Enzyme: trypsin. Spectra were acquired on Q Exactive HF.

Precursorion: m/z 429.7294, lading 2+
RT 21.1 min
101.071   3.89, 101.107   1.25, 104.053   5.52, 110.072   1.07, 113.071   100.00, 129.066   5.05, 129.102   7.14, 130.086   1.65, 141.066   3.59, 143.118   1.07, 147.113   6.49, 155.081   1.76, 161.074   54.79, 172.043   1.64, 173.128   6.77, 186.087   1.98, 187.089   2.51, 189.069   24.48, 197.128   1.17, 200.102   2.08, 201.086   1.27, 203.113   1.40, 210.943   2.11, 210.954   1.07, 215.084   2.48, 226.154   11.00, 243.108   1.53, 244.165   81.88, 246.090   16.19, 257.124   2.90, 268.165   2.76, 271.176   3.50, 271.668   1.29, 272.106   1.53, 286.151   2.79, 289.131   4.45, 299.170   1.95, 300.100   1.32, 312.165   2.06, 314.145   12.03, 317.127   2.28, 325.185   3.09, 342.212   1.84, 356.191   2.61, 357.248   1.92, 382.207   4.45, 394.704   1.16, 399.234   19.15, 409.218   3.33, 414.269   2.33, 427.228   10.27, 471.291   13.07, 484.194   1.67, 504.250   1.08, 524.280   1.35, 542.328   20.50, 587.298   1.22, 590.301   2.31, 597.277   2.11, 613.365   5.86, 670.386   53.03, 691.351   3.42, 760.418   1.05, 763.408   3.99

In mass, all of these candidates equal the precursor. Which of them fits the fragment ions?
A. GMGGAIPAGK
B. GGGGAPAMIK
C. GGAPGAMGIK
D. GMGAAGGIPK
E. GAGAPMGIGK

Candidate D, GMGAAGGIPK. Matching the b and y ions to the spectrum gives 5 for A, 1 for B, 2 for C, 12 for D and 4 for E.

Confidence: confident, 99%
Ion assignments: 101.07 = internal-GA-CO | 101.11 = K immonium | 104.05 = M immonium | 129.07 = internal-GA | 129.10 = y1-H2O | 130.09 = y1-NH3 | 147.11 = y1 | 161.07 = a2 | 186.09 = internal-AGG | 189.07 = b2 | 200.10 = internal-GAA | 226.15 = y2-H2O | 244.17 = y2 | 246.09 = b3 | 257.12 = internal-GAAG | 268.17 = internal-GIP | 271.67 = y6++ | 289.13 = a4 | 299.17 = internal-AGGI | 317.13 = b4 | 325.19 = internal-GGIP | 357.25 = y3 | 414.27 = y4 | 471.29 = y5 | 484.19 = b7-H2O | 542.33 = y6 | 597.28 = b8-H2O | 613.37 = y7 | 670.39 = y8